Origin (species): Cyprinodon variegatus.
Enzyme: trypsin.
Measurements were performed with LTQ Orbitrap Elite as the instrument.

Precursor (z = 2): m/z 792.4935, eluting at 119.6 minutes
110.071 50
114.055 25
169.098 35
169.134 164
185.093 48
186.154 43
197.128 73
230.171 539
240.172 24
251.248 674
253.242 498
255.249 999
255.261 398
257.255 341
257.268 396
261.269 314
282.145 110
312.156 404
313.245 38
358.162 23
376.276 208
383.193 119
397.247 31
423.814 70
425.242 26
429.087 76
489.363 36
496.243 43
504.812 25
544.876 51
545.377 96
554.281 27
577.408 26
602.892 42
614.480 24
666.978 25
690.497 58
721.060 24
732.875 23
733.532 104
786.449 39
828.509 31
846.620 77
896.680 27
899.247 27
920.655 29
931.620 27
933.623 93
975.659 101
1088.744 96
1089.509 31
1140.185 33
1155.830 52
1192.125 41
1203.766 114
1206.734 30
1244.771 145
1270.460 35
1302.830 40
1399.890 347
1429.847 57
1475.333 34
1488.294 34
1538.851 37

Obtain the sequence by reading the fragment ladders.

The precursor appears at m/z 792.4935 with charge 2+; its neutral mass is 1582.972 Da.

y ladder (C-terminus first), start = water + proton (19.018):
y1 376.276: +357.258 = K(+229.16)
y2 733.532: +357.256 = K(+229.16)
y3 846.620: +113.088 = L/I
y4 975.659: +129.039 = E
y5 1088.744: +113.085 = L/I
y6 1203.766: +115.022 = D
y7 1302.830: +99.064 = V
y8 1399.890: +97.060 = P
From the last y ion up to MH+: 184.09 = a gap, perhaps P + S

b series, N-terminal end first, starting from the mass of a proton (1.007):
b1 114.055: +113.048 = A with the terminal +42.01
b2 185.093: +71.038 = A
b3 282.145: +97.052 = P
b5 496.243: +214.098 = a gap, perhaps D + V

Match: (ac)-AAPVDLELK(tmt)K(tmt), calculated mass 1582.970 Da. Telling L from I takes more than these masses.

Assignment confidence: secure, 99%
Explained peaks: cleaved tag at 230.17, y8 at 1399.89, y1 at 376.28, y6 at 1203.77, b3 at 282.15, y2 at 733.53, y4 at 975.66, y5 at 1088.74, y3 at 846.62, y5 2+ at 544.88, b2 at 185.09, b5 at 496.24, y7 at 1302.83, b1 at 114.06